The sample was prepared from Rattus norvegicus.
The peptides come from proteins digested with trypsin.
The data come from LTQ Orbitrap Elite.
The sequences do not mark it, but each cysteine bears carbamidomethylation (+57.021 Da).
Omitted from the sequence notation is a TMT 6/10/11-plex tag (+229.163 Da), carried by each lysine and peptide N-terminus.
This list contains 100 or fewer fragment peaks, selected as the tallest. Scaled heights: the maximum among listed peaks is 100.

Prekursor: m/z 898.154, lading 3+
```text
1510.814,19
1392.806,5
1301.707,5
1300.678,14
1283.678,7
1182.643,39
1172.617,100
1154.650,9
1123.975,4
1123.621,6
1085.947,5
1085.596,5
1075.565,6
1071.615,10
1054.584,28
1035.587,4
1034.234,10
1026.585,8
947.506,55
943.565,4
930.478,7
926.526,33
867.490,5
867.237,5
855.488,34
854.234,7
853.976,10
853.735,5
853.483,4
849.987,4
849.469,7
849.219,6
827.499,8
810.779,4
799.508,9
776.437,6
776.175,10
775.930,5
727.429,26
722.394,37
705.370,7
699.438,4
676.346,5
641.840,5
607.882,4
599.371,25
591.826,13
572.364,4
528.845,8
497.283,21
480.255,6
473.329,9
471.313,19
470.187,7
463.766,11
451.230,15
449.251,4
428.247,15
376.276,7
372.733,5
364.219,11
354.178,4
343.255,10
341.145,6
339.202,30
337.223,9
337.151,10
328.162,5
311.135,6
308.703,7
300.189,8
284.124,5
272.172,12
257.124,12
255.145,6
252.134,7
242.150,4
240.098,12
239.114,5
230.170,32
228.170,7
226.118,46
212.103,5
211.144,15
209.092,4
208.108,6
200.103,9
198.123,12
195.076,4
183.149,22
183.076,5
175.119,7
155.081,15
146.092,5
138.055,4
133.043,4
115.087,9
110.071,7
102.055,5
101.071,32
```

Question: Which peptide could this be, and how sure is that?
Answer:
- LQQQQAQQPLQPQPQPQPQPR [99%]

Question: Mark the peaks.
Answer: imm Q = 101.071; y1 = 175.119; internal PL-CO = 183.149; internal QP-CO = 198.123; internal QA = 200.103; internal PL = 211.144; internal QP = 226.118; cleaved tag = 230.170; internal LQ = 242.150; y2-NH3 = 255.145; internal QQ = 257.124; y2 = 272.172; internal QQA = 328.162; internal QPL = 339.202; b1 = 343.255; internal QQP = 354.178; internal QPQP = 451.230; b2 = 471.313; y4-NH3 = 480.255; y4 = 497.283; b3 = 599.371; internal PQPQPQ = 676.346; a4 = 699.438; y6-NH3 = 705.370; y6 = 722.394; b4 = 727.429; a5 = 827.499; b5 = 855.488; b6 = 926.526; y8-NH3 = 930.478; y8 = 947.506; a7 = 1026.585; b7 = 1054.584; y9 = 1075.565; a8 = 1154.650; y10 = 1172.617; b8 = 1182.643; y11 = 1300.678; y13 = 1510.814

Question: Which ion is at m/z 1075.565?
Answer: At m/z 1075.565: y9, corresponding to the last 9 residues (QPQPQPQPR), charge 1+.

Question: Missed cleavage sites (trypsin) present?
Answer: There are none.

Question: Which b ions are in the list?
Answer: b1, b2, b3, b4, b5, b6, b7 and b8.

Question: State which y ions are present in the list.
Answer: y1, y2, y4, y6, y8, y9, y10, y11 and y13.